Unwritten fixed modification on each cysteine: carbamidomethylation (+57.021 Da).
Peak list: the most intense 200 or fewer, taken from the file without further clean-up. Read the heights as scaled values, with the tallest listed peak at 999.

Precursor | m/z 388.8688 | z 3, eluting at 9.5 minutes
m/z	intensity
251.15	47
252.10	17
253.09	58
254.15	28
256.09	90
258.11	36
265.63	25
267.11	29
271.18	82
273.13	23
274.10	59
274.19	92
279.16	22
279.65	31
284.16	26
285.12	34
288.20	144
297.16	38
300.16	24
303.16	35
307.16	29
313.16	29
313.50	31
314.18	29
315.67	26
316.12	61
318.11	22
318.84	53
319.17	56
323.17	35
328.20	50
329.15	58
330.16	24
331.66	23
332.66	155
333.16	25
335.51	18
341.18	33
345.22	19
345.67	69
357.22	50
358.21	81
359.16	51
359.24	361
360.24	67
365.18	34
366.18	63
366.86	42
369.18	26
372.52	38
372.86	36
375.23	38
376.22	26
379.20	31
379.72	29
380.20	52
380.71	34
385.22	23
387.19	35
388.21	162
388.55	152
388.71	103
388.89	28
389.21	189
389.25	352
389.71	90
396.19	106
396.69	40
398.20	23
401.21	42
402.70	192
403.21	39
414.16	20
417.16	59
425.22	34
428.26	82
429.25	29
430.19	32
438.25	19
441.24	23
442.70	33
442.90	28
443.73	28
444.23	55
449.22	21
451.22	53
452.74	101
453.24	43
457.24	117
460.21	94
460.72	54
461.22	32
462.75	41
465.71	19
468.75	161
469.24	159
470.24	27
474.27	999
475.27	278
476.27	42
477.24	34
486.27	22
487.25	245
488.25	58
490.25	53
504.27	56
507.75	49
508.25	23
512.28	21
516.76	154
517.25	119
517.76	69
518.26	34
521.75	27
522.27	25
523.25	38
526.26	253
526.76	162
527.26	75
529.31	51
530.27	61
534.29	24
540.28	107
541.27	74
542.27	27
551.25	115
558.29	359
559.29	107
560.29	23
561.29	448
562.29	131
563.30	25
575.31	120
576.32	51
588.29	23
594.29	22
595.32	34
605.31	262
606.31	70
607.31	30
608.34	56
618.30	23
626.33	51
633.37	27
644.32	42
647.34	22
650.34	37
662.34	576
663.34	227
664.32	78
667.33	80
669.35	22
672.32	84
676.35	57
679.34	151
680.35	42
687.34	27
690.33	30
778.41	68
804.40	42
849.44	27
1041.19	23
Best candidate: IDSAVKGEMSK
Posterior probability: 90%
Modifications: none
Calculated mass: 1163.5856 Da
Mass error: -0.9 ppm
Explained intensity: 12%
Measured neutral mass: 1163.585 Da
Order not fixed by the main ion series: G7-E8, M9-K11
Labelled peaks: 331.66 y6-NH3(2+), 365.18 y3, 369.18 b4-H2O, 380.71 y7-H2O(2+), 387.19 b4, 425.22 y8(2+), 468.75 y9(2+), 469.24 y9(2+) iso1, 517.25 y10-H2O(2+), 517.76 y10-H2O(2+) iso1, 518.26 y10-H2O(2+) iso2, 526.26 y10(2+), 526.76 y10(2+) iso1, 551.25 y5, 679.34 y6, 680.35 y6 iso1, 778.41 y7, 849.44 y8
Another precursor seems to contribute: KTQEAMNAIR (3+), giving 288.20 y2, 359.24 y3, 487.25 b4, 558.29 b5, 804.40 y7

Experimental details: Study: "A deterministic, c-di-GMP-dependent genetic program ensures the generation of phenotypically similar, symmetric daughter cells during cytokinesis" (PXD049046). Biological source: Myxococcus xanthus. The study asks how the diguanylate cyclase DmxA is recruited to the cell division site in Myxococcus xanthus and how its cytokinesis-timed c-di-GMP burst yields phenotypically similar daughter cells. Proximity labelling with miniTurbo-tagged baits (DmxA, FtsK) versus an sfGFP-miniTurbo control was used in cephalexin-treated cells to find divisome partners. Experimental condition: material: cells; treatment: biotin 100 µM and cephalexin 35 µg/ml; time: 4 h; medium: 1% CTT liquid medium; extract: streptavidin enrichment of biotinylated proteins, on-bead tryptic digest. Protease: trypsin. MS/MS on Orbitrap Exploris 480, fragmentation by HCD.